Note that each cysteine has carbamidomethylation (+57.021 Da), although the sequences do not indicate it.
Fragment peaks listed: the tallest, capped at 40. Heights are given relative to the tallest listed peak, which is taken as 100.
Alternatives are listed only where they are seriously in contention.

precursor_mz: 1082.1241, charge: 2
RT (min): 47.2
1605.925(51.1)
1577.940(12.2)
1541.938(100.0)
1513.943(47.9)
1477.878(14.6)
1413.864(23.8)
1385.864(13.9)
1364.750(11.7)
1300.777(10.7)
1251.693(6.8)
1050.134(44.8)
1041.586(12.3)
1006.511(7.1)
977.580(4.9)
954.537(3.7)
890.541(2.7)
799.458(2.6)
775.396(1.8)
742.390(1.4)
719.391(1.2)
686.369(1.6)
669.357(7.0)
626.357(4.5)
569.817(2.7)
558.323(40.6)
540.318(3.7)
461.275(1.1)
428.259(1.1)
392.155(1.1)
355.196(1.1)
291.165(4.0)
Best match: VM[Oxidation]RPLEVISPLLLQPGLSGK [90%]
PTMs: oxidation on M2; Chemical formula: C98H171N25O27S; Calculated mass: 2162.2497 Da; Mass error: -7.4 ppm; Backbone bonds with an ion: 10 of 19; Protein match: Peroxisomal biogenesis factor 11 (PPAR00522_LOCUS13020, A0A7S0YFR0); Observed mass: 2162.234 Da; Order not shown by the fragments: V1-E6, V7-I8, G16-L17, S18-K20
Labelled peaks:
1605.925(51.1) b(14)
1577.940(12.2) a(14)
1541.938(100.0) b(14)-CH4SO
1513.943(47.9) unknown
1477.878(14.6) b(13)
1413.864(23.8) unknown
1385.864(13.9) unknown
1364.750(11.7) unknown
1300.777(10.7) unknown
1251.693(6.8) b(11)
1050.134(44.8) precursor-CH4SO(2+)
1041.586(12.3) b(9)
1006.511(7.1) unknown
977.580(4.9) b(9)-CH4SO
954.537(3.7) b(8)
890.541(2.7) b(8)-CH4SO
799.458(2.6) y(8)
775.396(1.8) unknown
742.390(1.4) b(6)
719.391(1.2) unknown
686.369(1.6) unknown
669.357(7.0) y(7)-NH3
626.357(4.5) b(11)(2+)
569.817(2.7) b(10)(2+)
558.323(40.6) y(6)
540.318(3.7) y(6)-H2O
461.275(1.1) y(5)
428.259(1.1) unknown
392.155(1.1) unknown
355.196(1.1) internal PGLS
291.165(4.0) y(3)

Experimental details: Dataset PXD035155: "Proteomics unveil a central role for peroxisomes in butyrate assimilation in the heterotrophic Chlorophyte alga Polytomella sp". Sample from Polytomella sp. SAG 198.80. Conditions of this sample: strain: SAG 198.80; material: cells; medium: HBP medium with butyrate (1 gC/L); time: exponential growth phase. The sample was digested using trypsin. Spectrometer: Q Exactive HF.